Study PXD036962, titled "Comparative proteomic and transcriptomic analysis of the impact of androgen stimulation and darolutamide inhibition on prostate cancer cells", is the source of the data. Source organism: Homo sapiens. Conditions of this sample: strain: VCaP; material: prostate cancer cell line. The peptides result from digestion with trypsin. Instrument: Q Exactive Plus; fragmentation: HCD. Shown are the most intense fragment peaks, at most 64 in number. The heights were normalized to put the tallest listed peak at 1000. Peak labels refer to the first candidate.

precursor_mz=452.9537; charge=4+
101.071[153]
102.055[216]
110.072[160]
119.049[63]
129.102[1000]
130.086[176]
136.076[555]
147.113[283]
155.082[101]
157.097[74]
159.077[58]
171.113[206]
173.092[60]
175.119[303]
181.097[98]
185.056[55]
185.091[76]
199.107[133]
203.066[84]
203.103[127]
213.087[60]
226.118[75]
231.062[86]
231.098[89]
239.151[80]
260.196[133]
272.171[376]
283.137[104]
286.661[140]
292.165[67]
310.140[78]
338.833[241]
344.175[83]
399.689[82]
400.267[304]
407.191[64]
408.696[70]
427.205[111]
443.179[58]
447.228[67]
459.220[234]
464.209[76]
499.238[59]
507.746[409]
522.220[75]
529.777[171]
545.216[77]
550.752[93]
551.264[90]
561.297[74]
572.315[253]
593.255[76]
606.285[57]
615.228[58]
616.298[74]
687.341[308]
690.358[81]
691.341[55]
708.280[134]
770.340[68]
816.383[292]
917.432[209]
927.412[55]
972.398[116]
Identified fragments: y1 175.119 | y2 272.171 | y3 400.267 | y5 572.315 | y5^2 286.661 | y6 687.341 | y6^2 344.175 | y7 816.383 | y7^2 408.696 | y8 917.432 | y8^2 459.220 | y9^2 507.746 | y9^3 338.833 | y10^2 551.264 | b2 292.165 | b3 407.191 | b4 522.220 | b5 593.255 | b6 708.280 | y7-18^2 399.689 | y9-17^2 499.238 | SP-28 internal 157.097 | PT-28 internal 171.113 | PT-18 internal 181.097 | DS-18 internal 185.056 | SP internal 185.091 | PT internal 199.107 | DS internal 203.066 | TE-28 internal 203.103 | TE-18 internal 213.087 | DD internal 231.062 | TE internal 231.098 | PTED internal 443.179 | PTEDGD internal 615.228 | immonium E 102.055 | immonium Y 136.076
Putative IDs: {"YKDDADSPTEDGDKPR": "almost certain"}
Chemical formula: C74H113N21O32
Theoretical neutral mass: 1807.7861 Da
Mass error: -0.2 ppm
Cleavages seen: 13 of 15
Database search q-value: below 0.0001
Taxon: Homo sapiens
Precursor neutral mass: 1807.786 Da
Order not fixed by the main ion series: Y1-K2, G12-D13